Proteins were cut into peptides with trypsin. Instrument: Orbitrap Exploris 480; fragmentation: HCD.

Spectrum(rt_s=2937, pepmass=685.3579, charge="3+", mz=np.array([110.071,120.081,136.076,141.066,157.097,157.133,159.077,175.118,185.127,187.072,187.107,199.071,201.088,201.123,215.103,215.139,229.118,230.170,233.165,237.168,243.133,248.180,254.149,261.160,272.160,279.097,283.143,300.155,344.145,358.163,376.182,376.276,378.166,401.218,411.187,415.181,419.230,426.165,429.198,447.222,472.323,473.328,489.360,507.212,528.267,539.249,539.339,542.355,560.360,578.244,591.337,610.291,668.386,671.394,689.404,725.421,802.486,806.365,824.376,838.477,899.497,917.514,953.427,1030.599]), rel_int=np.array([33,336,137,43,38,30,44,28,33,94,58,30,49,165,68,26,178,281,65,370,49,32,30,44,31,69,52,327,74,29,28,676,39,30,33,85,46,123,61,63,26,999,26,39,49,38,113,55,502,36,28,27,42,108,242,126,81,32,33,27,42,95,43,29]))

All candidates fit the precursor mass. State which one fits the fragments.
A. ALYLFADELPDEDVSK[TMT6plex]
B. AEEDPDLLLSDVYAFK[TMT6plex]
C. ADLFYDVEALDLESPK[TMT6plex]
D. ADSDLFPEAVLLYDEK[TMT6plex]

(C)
How many b and y ions does each candidate match? 2 for A, 2 for B, 14 for C and 2 for D.

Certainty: very high
Ion assignments: [(376.276, "y1+ +K[TMT6plex]"), (473.328, "y2+ +P"), (237.168, "y2++"), (560.360, "y3+ +S"), (689.404, "y4+ +E"), (802.486, "y5+ +L"), (917.514, "y6+ +D"), (1030.599, "y7+ +L"), (187.072, "b2+ +AD"), (300.155, "b3+ +L"), (447.222, "b4+ +F"), (610.291, "b5+ +Y"), (824.376, "b7+ +DV"), (953.427, "b8+ +E"), (542.355, "y3-H2O+"), (671.394, "y4-H2O+"), (899.497, "y6-H2O+"), (806.365, "b7-H2O+"), (159.077, "a2+"), (272.160, "a3+"), (419.230, "a4+"), (157.133, "int AL-CO"), (185.127, "int AL"), (187.107, "int DV-CO"), (201.088, "int EA"), (201.123, "int DL-CO"), (215.103, "int DV"), (215.139, "int LE-CO"), (229.118, "int DL"), (233.165, "int LF-CO"), (243.133, "int LE"), (261.160, "int LF"), (279.097, "int YD"), (344.145, "int DVE"), (358.163, "int DLE"), (378.166, "int YDV"), (415.181, "int DVEA"), (426.165, "int FYD"), (429.198, "int EALD"), (507.212, "int YDVE"), (539.249, "int DLFY"), (120.081, "imm F"), (136.076, "imm Y"), (230.170, "whole tag")]